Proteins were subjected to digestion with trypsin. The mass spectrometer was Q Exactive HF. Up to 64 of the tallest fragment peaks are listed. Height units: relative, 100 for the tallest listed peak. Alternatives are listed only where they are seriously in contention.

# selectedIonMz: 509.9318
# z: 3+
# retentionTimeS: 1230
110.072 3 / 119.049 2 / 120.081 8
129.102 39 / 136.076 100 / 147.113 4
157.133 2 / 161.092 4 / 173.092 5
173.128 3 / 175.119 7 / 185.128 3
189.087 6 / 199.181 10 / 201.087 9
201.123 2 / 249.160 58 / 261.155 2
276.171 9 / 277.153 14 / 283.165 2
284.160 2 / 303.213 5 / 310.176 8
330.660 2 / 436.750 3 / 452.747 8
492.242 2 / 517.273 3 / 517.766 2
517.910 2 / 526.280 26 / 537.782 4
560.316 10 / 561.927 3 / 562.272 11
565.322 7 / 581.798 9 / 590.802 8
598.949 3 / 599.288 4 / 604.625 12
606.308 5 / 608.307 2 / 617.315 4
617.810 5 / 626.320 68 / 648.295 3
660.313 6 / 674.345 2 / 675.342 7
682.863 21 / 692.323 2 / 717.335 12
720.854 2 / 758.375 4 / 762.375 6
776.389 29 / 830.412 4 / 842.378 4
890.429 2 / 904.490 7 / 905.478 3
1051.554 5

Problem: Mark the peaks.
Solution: y1 +K 147.113, y2 +R 303.213, y4 +QE 560.316, y5 +D 675.342, y6 +T 776.389, y7 +K 904.490, y7^2 452.747, y8 +F 1051.554, y8^2 526.280, y9^2 +E 590.802, y10^2 +A 626.320, y11^2 +L 682.863, b2 +YL 277.153, y1-18 129.102, y6-18 758.375, y8-18^2 517.273, y8-17^2 517.766, y9-18^2 581.798, y10-18^2 617.315, y10-17^2 617.810, y11-17^2 674.345, a2 249.160, int. LA-28 157.133, int. AE-28 173.092, int. LA 185.128, int. AE 201.087, int. FK 276.171, int. FKTD 492.242, imm F 120.081, imm Y 136.076

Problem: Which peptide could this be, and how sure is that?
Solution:
1) YLAEFKTDQERK - 99%

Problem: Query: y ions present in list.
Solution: y1, y2, y4, y5, y6, y7, y8, y9, y10 and y11.

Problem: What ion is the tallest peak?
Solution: m/z 136.076 is identified as imm Y, representing the immonium ion of tyrosine.

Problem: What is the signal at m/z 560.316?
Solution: Ion y4 is the peak at m/z 560.316: the last 4 residues (QERK), charge 1+.